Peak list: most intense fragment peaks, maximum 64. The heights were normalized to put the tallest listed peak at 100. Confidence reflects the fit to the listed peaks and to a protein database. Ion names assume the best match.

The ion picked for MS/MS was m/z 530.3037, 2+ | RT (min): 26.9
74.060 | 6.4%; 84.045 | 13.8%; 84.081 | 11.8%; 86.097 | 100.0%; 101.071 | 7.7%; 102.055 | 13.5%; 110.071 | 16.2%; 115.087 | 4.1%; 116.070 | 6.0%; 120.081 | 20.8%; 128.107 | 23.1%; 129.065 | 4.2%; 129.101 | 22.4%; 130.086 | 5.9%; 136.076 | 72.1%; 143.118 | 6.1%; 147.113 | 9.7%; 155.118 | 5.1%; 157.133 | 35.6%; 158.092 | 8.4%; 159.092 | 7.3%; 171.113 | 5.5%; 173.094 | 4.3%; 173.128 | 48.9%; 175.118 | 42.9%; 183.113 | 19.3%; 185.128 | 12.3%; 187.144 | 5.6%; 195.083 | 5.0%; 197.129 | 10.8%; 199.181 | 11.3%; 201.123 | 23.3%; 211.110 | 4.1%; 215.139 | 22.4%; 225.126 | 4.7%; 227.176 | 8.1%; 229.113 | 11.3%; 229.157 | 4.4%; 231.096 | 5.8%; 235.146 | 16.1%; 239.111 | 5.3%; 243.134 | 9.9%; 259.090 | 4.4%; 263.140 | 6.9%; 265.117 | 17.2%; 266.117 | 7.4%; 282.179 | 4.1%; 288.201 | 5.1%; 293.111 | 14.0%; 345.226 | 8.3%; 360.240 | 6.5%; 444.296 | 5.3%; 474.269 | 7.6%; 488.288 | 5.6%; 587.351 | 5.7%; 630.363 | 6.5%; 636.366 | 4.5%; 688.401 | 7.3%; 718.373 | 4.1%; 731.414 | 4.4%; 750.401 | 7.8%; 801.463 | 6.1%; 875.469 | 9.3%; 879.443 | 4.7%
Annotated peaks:
- y1 +R, 175.118
- y4 +AVV, 444.296
- y5 +W, 630.363
- y6 +T, 731.414
- y8 +GS, 875.469
- b2 +AL, 185.128
- y1-NH3, 158.092
- a2, 157.133
- immonium T, 74.060
- immonium L/I, 86.097
- immonium W, 159.092
First choice: ALGSTWAVVR
Probability correct: 0.98
Mods: none
Intensity explained: 29%
Bonds covered: 5 of 9
From protein: Ceramide synthase (Tlcd3b, Q7TNV1)
Protein positions: 114-123
Observed mass: 1058.593 Da
Residues whose order the peaks leave open: A1-L2, G3-S4, A7-V9

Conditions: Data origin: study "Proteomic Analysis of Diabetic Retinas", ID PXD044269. The sample was obtained from Mus musculus. Conditions of this sample: strain: C57BL/6J; material: retina; extract: global proteome (no glycan enrichment). Cleavage enzyme: trypsin. The fragmentation method was HCD, and the measurements were made on LTQ Orbitrap Velos.